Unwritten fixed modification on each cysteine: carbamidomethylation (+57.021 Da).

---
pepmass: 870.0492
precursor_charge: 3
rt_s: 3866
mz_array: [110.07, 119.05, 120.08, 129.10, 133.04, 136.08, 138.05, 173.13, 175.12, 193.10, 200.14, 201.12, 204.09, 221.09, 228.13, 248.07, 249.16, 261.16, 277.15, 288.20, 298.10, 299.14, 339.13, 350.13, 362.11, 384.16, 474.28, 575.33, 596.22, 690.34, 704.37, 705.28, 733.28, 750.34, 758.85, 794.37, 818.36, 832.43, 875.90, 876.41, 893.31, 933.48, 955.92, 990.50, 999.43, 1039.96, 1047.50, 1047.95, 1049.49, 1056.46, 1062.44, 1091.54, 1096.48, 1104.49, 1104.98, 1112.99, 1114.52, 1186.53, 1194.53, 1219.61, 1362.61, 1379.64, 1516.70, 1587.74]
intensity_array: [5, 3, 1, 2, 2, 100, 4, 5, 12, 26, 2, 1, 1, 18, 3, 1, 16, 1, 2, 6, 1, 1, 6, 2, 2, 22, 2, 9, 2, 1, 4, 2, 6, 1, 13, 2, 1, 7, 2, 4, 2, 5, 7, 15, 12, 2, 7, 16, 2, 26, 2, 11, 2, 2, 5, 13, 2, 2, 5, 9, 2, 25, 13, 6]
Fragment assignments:
175.12,y1 +R
288.20,y2 +L
474.28,y3 +W
575.33,y4 +T
704.37,y5 +E
832.43,y6 +Q
933.48,y7 +T
990.50,y8 +G
1091.54,y9 +T
1219.61,y10 +Q
1379.64,y11 +C
1516.70,y12 +H
758.85,y12++
1587.74,y13 +A
794.37,y13++
875.90,y14++ +Y
955.92,y15++ +C
999.43,y16++ +S
1056.46,y17++ +N
1112.99,y18++ +I
1194.53,y19++ +Y
221.09,b2 +GY
384.16,b3 +Y
1362.61,y11-NH3
750.34,y12-NH3++
1047.95,y17-NH3++
1104.49,y18-NH3++
193.10,a2
200.14,internal IN-CO
228.13,internal IN
248.07,internal SC
249.16,internal YI-CO
277.15,internal YI
298.10,internal HC
362.11,internal NSC
110.07,imm(H)
133.04,imm(C(cam))
136.08,imm(Y)
1104.98,y18-NH3++ isotope
First choice: GYYINSCYAHCQTGTQETWLR
Assignment confidence: 0.99
Matched intensity: 87%
Backbone bonds with an ion: 19 of 20
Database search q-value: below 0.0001
From protein: Pectin acetylesterase (A0A3Q7HJU0)
Residues: 450-470
Precursor neutral mass: 2607.126 Da
Stretches of unproven order: G1-Y2

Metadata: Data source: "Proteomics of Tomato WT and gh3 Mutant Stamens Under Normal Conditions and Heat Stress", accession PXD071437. The sample derives from Solanum lycopersicum. Conditions of this sample: strain: Micro-Tom; material: stamens from 10 mm floral buds. enzyme=trypsin. Data acquired on Q Exactive.